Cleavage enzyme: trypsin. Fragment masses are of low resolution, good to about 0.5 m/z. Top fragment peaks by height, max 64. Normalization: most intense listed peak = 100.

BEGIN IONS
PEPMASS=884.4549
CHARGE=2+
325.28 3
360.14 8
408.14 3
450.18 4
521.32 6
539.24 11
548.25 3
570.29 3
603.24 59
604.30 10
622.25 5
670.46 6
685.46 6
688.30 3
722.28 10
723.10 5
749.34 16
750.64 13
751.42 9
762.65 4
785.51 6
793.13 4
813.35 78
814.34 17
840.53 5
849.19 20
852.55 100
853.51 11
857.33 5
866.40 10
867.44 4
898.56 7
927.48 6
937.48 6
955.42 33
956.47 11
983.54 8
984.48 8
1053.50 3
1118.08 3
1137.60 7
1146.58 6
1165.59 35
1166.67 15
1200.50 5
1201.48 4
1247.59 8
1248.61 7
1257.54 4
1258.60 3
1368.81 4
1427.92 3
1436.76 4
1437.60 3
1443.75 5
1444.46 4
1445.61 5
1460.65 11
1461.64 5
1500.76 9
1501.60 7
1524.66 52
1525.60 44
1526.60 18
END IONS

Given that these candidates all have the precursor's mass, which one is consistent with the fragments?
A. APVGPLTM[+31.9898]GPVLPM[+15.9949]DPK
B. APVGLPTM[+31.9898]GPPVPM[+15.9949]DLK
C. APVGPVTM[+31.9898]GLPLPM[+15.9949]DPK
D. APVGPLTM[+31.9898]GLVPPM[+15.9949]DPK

Answer: C, APVGPVTM[+31.9898]GLPLPM[+15.9949]DPK.

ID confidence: 0.85
Alternative assignments: APVGPVTM[+31.9898]GLPLP[+15.9949]MDPK | 0.05
Matched peaks for the first candidate: 603.24 [y5], 813.35 [y7 +PL], 983.54 [y9 +GL], 1146.58 [y10 +M[+31.9898]], 1247.59 [y11 +T], 1443.75 [y13 +PV], 722.28 [y13^2], 1500.76 [y14 +G], 849.19 [y16^2 +PV], 325.28 [b4], 521.32 [b6 +PV], 622.25 [b7 +T], 955.42 [b10 +M[+31.9898]GL], 1165.59 [b12 +PL], 1524.66 [b15 +PM[+15.9949]D], 937.48 [b10-H2O], 927.48 [a10], 1137.60 [a12], 814.34 [y7 iso1], 956.47 [b10 iso1], 1166.67 [b12 iso1], 1248.61 [y11 iso1], 1501.60 [y14 iso1], 1525.60 [b15 iso1]